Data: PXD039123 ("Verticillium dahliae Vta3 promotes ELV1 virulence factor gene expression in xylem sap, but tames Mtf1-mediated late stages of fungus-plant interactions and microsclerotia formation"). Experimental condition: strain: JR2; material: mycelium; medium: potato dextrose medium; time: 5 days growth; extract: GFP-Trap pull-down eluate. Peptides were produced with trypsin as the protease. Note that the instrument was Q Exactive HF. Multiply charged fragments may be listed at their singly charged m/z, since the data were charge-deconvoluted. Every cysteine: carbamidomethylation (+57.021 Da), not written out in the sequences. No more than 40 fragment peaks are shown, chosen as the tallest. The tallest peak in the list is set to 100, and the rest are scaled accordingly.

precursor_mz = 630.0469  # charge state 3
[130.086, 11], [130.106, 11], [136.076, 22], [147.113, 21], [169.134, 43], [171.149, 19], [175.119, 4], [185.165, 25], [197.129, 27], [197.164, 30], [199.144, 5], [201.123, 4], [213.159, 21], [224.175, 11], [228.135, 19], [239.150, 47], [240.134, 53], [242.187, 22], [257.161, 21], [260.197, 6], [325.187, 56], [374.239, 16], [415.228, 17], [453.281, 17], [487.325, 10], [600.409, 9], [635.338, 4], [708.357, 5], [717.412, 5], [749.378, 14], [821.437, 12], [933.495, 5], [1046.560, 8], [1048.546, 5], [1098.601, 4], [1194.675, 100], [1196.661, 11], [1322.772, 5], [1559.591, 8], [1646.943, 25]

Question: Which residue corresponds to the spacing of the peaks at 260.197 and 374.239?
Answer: Here the gap is 114.042, a match for asparagine (N) with its residue mass of 114.043.

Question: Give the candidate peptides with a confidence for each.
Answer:
  KIPVQKPGPDEVLINIK (firm)

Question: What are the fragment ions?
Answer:
| m/z | ion |
|---|---|
| 147.11 | y1 |
| 260.20 | y2 |
| 374.24 | y3 |
| 487.33 | y4 |
| 600.41 | y5 |
| 1194.68 | y11 |
| 1322.77 | y12 |
| 1646.94 | y15 |
| 242.19 | b2 |
| 130.09 | y1-NH3 |
| 224.18 | b2-H2O |
| 325.19 | int PVQ |
| 453.28 | int PVQK |

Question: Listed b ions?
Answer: b2.